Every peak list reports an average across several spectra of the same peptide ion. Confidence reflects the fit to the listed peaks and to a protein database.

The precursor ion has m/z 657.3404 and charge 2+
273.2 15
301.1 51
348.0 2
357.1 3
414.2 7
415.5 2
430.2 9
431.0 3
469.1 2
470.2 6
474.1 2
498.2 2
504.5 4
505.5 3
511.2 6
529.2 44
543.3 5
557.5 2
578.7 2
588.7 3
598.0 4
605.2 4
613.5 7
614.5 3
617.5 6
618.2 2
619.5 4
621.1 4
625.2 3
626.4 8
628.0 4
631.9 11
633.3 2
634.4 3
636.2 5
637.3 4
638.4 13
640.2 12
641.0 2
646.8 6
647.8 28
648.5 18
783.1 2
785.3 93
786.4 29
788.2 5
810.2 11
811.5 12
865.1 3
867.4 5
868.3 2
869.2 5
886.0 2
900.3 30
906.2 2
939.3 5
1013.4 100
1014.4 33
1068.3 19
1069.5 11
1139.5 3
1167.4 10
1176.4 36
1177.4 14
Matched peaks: y7 (785.3) | y8 +D (900.3) | y9 +L (1013.4) | y10 +Y (1176.4) | y10²⁺ (588.7) | b2 +HY (301.1) | b3 +L (414.2) | b4 +D (529.2) | b5 +P (626.4) | b7 +AI (810.2) | b8 +E (939.3) | b9 +E (1068.3) | b10 +V (1167.4) | y3-H2O (357.1) | b4-H2O (511.2) | a2 (273.2) | a10 (1139.5) | prec-H2O²⁺ (648.5) | y7 iso1 (786.4) | y9 iso1 (1014.4) | b9 iso1 (1069.5) | y10 iso1 (1177.4)
Proposed peptide: HYLDPAIEEVK, secure
Molecular formula: C60H92N14O19
Share of listed intensity explained: 72%
Source protein: Target of rapamycin complex 1 subunit mip1 (mip1, P87141)
Protein positions: 180-190
Organism: Schizosaccharomyces pombe
Residues the ladder does not order: A6-I7

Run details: The analysed material came from Schizosaccharomyces pombe. Method used for fragmentation: CID. Low-resolution MS/MS; allow 0.5 m/z on fragment masses.